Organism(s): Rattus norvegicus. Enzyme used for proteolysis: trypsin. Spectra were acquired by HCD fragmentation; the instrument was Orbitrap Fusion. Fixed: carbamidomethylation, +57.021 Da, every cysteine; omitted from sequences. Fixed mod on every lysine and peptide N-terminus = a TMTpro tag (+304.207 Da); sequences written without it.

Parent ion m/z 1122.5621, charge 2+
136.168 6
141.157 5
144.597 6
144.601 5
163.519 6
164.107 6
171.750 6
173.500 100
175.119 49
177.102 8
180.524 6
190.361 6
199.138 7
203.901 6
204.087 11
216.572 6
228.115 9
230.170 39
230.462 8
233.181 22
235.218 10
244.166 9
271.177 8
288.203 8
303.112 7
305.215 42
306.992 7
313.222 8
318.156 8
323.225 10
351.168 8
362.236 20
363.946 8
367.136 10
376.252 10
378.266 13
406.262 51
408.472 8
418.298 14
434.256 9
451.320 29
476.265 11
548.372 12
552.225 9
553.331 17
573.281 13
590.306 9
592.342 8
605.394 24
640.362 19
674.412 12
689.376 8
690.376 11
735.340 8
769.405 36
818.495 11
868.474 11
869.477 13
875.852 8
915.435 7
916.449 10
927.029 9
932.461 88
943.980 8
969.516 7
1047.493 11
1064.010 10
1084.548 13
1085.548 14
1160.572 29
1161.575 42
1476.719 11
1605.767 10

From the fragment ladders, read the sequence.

The precursor ion (m/z 1122.5621, charge 2+) has a neutral mass of 2243.110 Da.

y series, reading in from the C-terminus, initial value water plus a proton (19.018):
y1 175.119: +156.101 = R
y2 288.203: +113.084 = L/I
y4 476.265: +188.062 = a gap, perhaps G + M, or S + T
y5 590.306: +114.041 = N
y6 689.376: +99.070 = V
y8 932.461: +243.085 = a gap, perhaps D + Q, or E + N, or G + W
y9 1047.493: +115.032 = D
y10 1160.572: +113.079 = L/I
Step from the final y ion to the whole peptide (MH+): 1083.54 = an unassigned stretch

b series read N-terminus first; origin at a proton (1.007):
b1 406.262: +405.255 = T with the terminal +304.21
b2 553.331: +147.069 = F
b3 640.362: +87.031 = S
b4 769.405: +129.043 = E
b5 868.474: +99.069 = V
b6 969.516: +101.042 = T
b7 1084.548: +115.032 = D

Putting the steps together: TFSEVTDLD{243.085}VN{188.062}LR. This is not a full sequence. Mass does not tell L from I, so L stands for either.

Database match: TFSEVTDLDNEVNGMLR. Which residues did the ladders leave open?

- NE: calculated 243.086, observed 243.085
- GM: calculated 188.062, observed 188.062
Total: 2243.106 Da calculated, 2243.110 Da from the precursor.

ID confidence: confident
Labelled peaks:
932.461,y8
406.262,b1
175.119,y1
305.215,intact tag
769.405,b4
1160.572,y10
640.362,b3
553.331,b2
1085.548,b7 iso1
378.266,a1
573.281,y5-NH3
1084.548,b7
476.265,y4
868.474,b5
1047.493,y9
590.306,y5
271.177,y2-NH3
288.203,y2
689.376,y6
915.435,y8-NH3
969.516,b6
303.112,internal-NGM